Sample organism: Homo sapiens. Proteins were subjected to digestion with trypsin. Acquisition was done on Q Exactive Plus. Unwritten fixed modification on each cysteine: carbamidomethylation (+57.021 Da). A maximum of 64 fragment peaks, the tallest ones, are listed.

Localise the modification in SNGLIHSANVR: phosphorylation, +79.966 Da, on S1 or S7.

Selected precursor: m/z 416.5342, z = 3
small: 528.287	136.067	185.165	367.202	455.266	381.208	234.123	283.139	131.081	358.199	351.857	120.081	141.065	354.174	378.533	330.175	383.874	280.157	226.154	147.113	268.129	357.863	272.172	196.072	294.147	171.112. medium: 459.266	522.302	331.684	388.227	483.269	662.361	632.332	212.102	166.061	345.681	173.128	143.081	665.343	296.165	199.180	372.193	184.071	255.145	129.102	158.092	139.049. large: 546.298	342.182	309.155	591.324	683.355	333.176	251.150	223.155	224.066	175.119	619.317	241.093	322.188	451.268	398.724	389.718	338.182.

The site is S1: S(ph)NGLIHSANVR. Placement on S1 fits y6^2+ at 342.182, y5 at 546.298 and y6 at 683.355; placement on S7 does not.

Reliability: confident, 99%
Labelled peaks:
m/z 175.12: y1 +R
m/z 388.23: y3 +NV
m/z 459.27: y4 +A
m/z 546.30: y5 +S
m/z 683.36: y6 +H
m/z 342.18: y6^2+
m/z 398.72: y7^2+ +I
m/z 455.27: y8^2+ +L
m/z 158.09: y1-17
m/z 528.29: y5-18
m/z 665.34: y6-18
m/z 333.18: y6-18^2+
m/z 389.72: y7-18^2+
m/z 184.07: b2-98
m/z 241.09: b3-98
m/z 354.17: b4-98
m/z 383.87: precursor-98^3+
m/z 171.11: GL internal
m/z 223.16: IH-28 internal
m/z 251.15: IH internal
m/z 338.18: IHS internal
m/z 451.27: LIHS internal